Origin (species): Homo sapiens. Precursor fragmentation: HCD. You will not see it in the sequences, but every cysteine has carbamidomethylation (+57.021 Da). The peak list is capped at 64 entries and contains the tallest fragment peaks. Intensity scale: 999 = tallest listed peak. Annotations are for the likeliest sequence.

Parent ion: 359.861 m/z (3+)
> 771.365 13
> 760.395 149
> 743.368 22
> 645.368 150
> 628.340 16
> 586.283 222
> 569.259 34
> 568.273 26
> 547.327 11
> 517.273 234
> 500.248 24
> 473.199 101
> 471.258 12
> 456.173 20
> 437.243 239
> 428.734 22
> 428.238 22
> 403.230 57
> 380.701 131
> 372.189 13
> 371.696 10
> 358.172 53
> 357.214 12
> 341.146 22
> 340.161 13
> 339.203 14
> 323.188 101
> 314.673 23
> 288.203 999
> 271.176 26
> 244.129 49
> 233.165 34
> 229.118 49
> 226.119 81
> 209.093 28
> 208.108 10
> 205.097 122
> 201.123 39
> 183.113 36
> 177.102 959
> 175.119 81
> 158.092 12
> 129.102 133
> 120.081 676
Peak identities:
  175.12 y1 +R
  288.20 y2 +L
  403.23 y3 +D
  517.27 y4 +N
  645.37 y5 +K
  323.19 y5²⁺
  760.40 y6 +D
  380.70 y6²⁺
  437.24 y7²⁺ +I
  205.10 b2 +GF
  158.09 y1-NH3
  271.18 y2-NH3
  500.25 y4-NH3
  628.34 y5-NH3
  314.67 y5-NH3²⁺
  743.37 y6-NH3
  371.70 y6-H2O²⁺
  372.19 y6-NH3²⁺
  428.24 y7-H2O²⁺
  428.73 y7-NH3²⁺
  177.10 a2
  201.12 internal-ID-CO
  229.12 internal-ID
  244.13 internal-DK
  357.21 internal-IDK
  358.17 internal-DKN
  471.26 internal-IDKN
  473.20 internal-DKND
  120.08 F immonium
Best hit: GFIDKNDLR (prob. 0.99)
Modifications: none; Elemental formula: C47H76N14O15; Theoretical neutral mass: 1076.5615 Da; Backbone bonds with an ion: 7 of 8; Organism: Homo sapiens